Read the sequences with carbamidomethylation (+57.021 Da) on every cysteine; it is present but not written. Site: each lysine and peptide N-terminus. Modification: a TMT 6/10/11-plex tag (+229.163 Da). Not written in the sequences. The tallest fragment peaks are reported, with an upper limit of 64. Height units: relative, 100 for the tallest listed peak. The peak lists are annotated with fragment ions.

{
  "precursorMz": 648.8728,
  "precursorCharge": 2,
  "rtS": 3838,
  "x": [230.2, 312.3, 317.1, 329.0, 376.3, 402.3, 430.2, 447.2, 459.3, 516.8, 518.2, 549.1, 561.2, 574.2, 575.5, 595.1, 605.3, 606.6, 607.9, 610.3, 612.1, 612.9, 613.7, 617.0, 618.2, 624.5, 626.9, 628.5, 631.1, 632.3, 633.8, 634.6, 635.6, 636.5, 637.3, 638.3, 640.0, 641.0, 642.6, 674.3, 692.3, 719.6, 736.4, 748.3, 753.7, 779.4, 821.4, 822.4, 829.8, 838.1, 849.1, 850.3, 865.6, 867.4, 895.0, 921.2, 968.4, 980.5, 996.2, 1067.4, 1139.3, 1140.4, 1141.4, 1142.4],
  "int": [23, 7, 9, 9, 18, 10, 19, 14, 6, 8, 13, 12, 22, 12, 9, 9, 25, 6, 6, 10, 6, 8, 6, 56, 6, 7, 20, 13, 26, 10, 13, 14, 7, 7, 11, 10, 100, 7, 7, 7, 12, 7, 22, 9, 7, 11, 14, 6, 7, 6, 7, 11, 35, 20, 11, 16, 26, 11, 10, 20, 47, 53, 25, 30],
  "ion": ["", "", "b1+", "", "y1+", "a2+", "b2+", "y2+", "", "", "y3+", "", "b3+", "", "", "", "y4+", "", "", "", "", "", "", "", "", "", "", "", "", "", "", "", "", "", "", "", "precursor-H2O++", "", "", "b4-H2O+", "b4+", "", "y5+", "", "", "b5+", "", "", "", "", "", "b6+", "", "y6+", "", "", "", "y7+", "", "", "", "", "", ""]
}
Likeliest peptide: SIMMSAAK (near certain, 99%)
Mods: only the fixed ones; Chemical formula: C50[13C]8H103N11[15N]2O15S2; Monoisotopic mass: 1295.7347 Da; Mass error: -2.8 ppm; Matched intensity: 32%; Bond coverage: 7 of 7; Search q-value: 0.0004; Protein's organism: Mus musculus; Specificity: one end was not made by the enzyme; Residues whose order the peaks leave open: none

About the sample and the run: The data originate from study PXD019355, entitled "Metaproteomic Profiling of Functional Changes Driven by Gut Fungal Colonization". Material from Mus musculus was analysed. Proteolysis was carried out with trypsin. These are CID spectra acquired on Orbitrap Fusion Lumos. Fragments were measured at unit resolution, so match them within 0.5 m/z.